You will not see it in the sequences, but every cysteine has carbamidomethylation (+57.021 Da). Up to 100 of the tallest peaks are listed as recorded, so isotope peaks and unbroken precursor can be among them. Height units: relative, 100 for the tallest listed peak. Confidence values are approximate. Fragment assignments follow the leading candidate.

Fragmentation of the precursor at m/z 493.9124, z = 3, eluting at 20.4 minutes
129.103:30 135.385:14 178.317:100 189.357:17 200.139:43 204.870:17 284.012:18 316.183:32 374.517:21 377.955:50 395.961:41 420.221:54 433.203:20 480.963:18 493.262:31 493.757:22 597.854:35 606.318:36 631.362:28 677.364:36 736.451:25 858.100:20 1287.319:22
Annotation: 420.221 -> y4, 606.318 -> y6, 677.364 -> y7, 200.139 -> a2
Leading candidate: NLSVSCAAASVASSR (confidence 0.60)
Observed mass: 1478.715 Da

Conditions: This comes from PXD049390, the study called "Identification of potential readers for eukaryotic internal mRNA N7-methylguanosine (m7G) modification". Organism of origin: Homo sapiens. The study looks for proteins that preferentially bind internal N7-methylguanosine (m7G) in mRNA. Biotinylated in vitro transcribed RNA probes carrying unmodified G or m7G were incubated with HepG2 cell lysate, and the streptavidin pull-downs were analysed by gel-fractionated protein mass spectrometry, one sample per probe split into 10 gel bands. Sample details: strain: HepG2; material: cell lysate; extract: biotinylated RNA probe streptavidin pull-down; fraction: gel band 01. Digestion of the proteins employed trypsin. The spectra were recorded on Orbitrap Fusion Lumos.